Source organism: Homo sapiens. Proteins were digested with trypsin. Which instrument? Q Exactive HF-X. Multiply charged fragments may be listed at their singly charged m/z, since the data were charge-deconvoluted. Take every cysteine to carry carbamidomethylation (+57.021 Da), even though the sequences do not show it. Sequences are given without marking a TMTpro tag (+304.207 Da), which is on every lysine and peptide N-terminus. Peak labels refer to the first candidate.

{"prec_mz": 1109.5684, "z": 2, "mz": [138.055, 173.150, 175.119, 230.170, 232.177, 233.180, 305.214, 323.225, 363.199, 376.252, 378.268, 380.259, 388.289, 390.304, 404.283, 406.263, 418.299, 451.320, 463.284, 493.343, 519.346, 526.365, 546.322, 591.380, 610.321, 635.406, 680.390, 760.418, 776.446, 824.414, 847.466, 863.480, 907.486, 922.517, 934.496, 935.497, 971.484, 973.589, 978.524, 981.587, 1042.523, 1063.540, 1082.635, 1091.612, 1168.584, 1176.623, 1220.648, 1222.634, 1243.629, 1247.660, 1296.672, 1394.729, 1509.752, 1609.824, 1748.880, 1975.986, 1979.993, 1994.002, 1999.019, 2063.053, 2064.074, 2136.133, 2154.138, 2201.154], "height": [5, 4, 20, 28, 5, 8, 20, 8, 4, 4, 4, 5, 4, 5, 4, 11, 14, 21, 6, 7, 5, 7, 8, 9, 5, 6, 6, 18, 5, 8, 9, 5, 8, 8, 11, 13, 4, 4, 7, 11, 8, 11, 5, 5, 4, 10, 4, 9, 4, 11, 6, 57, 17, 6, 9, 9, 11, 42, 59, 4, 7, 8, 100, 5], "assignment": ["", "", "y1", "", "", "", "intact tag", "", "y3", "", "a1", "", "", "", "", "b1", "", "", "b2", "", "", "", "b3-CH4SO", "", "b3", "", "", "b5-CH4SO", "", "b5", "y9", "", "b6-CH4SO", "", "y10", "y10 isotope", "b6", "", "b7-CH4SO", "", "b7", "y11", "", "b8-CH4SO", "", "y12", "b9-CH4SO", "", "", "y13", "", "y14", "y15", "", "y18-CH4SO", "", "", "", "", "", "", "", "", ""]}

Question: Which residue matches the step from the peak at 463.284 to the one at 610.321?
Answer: The separation is 147.037, consistent with methionine (M) with oxidation at residue mass 147.035.

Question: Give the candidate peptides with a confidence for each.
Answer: TGM(ox)VDFALESGGGSILSTR, probability 99%

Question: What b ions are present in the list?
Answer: b1, b2, b3, b5, b6 and b7.

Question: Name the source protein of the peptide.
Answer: SUN domain-containing protein 1 (SUN1, O94901), residues 611 to 629.